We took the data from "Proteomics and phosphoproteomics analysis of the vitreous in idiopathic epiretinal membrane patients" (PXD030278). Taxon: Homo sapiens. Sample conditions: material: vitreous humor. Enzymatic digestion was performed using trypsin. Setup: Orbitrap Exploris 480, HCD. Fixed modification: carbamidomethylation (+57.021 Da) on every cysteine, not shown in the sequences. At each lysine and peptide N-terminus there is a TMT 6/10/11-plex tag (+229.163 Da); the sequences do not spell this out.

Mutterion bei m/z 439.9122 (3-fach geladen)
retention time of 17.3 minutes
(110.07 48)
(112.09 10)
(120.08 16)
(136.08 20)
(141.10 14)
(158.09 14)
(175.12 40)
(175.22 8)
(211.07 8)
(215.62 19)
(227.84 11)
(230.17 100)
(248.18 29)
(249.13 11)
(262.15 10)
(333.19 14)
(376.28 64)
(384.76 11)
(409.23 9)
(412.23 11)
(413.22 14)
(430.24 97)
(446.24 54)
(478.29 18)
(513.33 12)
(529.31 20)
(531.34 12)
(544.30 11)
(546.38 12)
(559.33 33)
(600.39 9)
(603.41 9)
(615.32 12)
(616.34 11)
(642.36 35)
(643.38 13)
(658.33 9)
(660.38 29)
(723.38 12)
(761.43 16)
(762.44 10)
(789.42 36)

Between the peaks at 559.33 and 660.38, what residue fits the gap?
The gap amounts to 101.05; the matching residue is threonine (T) at residue mass 101.05.

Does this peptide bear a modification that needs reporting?
No, none.

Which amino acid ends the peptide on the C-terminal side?
That is arginine (R).

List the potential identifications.
SELTEVPASR
Match confidence: very high, 99%

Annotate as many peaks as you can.
112.09 → imm(R-NH3)
158.09 → y1-NH3
175.12 → y1
215.62 → y4(2+)
230.17 → whole tag
262.15 → y2
333.19 → y3
412.23 → y4-H2O
413.22 → y4-NH3
430.24 → y4
446.24 → b2
529.31 → y5
531.34 → a3
559.33 → b3
642.36 → b4-H2O
660.38 → b4
761.43 → a5
789.42 → b5

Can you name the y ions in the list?
y1, y2, y3, y4 and y5.

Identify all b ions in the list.
b2, b3, b4 and b5.